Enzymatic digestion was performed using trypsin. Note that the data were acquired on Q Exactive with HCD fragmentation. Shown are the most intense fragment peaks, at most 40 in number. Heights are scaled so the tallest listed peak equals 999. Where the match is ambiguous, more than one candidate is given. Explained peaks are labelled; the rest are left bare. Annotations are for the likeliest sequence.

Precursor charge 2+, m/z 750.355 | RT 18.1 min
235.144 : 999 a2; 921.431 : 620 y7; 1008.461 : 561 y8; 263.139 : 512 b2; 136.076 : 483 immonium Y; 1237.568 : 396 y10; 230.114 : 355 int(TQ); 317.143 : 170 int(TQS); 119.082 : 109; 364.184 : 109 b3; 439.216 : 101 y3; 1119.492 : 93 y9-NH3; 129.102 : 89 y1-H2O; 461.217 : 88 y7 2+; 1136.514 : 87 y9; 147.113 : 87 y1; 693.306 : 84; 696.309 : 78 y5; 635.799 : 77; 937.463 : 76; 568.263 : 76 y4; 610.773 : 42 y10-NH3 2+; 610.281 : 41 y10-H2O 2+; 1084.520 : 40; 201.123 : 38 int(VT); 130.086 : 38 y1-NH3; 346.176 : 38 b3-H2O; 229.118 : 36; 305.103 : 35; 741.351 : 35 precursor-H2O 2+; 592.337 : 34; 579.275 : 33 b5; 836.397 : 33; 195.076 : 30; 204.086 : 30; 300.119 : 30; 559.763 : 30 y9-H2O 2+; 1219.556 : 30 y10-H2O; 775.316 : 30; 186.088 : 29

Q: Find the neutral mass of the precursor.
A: Computed: 1498.695 Da. Method: (m/z − 1.00728) × 2.

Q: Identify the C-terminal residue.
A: K (lysine).

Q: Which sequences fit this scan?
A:
- YVTQSPQQEYEK: 0.99